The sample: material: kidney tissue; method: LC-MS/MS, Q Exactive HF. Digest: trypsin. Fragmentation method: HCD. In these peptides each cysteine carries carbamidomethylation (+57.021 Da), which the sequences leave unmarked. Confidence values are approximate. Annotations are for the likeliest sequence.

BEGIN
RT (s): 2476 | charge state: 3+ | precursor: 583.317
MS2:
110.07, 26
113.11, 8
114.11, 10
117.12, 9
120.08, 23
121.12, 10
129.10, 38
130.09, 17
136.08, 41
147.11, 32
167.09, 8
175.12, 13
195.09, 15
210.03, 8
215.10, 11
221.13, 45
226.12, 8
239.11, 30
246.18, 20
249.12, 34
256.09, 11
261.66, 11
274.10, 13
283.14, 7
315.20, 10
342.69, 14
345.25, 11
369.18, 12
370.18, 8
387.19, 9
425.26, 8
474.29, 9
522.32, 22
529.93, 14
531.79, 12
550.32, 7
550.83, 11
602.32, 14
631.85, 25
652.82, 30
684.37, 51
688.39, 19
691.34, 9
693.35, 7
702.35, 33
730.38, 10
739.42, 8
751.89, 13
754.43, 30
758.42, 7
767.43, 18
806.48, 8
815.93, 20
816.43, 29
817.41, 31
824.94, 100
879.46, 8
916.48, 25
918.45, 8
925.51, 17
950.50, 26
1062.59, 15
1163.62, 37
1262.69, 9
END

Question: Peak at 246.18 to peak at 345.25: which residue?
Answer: Peak-to-peak difference 99.07; matches valine (V), residue mass 99.07.

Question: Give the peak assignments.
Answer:
- y1 +K, 147.11
- y2 +V, 246.18
- y3 +V, 345.25
- y4 +E, 474.29
- y8, 925.51
- y9(2+) +H, 531.79
- y10 +T, 1163.62
- y11 +V, 1262.69
- y11(2+), 631.85
- y12(2+) +L, 688.39
- y14(2+) +GT, 767.43
- y15(2+) +N(deam), 824.94
- b2 +VN(deam), 215.10
- b13(2+), 702.35
- b14(2+) +V, 751.89
- y1-18, 129.10
- y1-17, 130.09
- y14-18(2+), 758.42
- y15-18(2+), 815.93
- y15-17(2+), 816.43
- b13-18(2+), 693.35
- int. TH, 239.11
- int. N(deam)GT-18, 256.09
- int. N(deam)GT, 274.10
- int. N(deam)GTL, 387.19
- imm. H, 110.07

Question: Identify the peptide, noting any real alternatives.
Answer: VN(deam)GTLVTHSNHLEVVK
Match confidence: near certain

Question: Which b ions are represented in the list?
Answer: b2, b13 and b14.

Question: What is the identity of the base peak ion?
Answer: The peak at m/z 824.94 is the ion y15(2+), which here means the last 15 residues (NGTLVTHSNHLEVVK), charge 2+.

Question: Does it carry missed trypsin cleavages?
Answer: No missed cleavages.